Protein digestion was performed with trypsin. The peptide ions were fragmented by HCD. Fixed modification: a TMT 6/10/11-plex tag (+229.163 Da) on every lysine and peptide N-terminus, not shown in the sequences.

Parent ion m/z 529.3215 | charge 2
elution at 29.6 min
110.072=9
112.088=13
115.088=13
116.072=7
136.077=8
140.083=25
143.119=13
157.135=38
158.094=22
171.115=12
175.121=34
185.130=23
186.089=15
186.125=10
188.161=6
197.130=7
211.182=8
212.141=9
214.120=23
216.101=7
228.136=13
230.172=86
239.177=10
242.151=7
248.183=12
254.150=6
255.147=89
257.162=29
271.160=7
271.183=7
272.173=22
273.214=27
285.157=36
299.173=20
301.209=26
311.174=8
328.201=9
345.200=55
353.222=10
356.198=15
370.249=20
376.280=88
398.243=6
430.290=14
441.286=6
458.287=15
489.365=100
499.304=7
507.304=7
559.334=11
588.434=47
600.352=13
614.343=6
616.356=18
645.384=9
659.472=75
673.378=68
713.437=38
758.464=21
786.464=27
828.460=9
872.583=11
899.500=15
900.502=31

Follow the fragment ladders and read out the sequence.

The 2+ precursor at m/z 529.3215 corresponds to a neutral mass of 1056.628 Da.

In the y series, reading runs from the C-terminus and begins at water plus a proton (19.018):
y1 175.121: +156.103 = R
y2 272.173: +97.052 = P
y ion 499.304: +227.131 = maybe A + R, or L/I + N, or Q + V; order not shown
y ion 600.352: +101.048 = T
y ion 713.437: +113.085 = L/I
From the final y ion to the full peptide (MH+): 344.20 = D with the terminal +229.16

b ladder, read from the N-terminal end, beginning with a proton (1.007):
b1 345.200: +344.193 = D with the terminal +229.16
b2 458.287: +113.087 = L/I
b3 559.334: +101.047 = T
b4 616.356: +57.022 = G
b5 673.378: +57.022 = G
b6 786.464: +113.086 = L/I
Last b ion to whole peptide (MH+, less water): 253.16 = maybe P + R; order not shown

The spectrum is assigned to DITGGLPR, calculated mass 1056.613 Da. The mass differences alone cannot distinguish L from I.

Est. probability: 99%
Fragment ions: y1 +R 175.121, y2 +P 272.173, y5 +GGL 499.304, y6 +T 600.352, y7 +I 713.437, b1 +D 345.200, b2 +I 458.287, b3 +T 559.334, b4 +G 616.356, b5 +G 673.378, b6 +L 786.464, y1-NH3 158.094, y2-NH3 255.147, a2 430.290, a5 645.384, a6 758.464, int. TGG 216.101, int. GGL 228.136, R-NH3 immonium 112.088, tag ion 230.172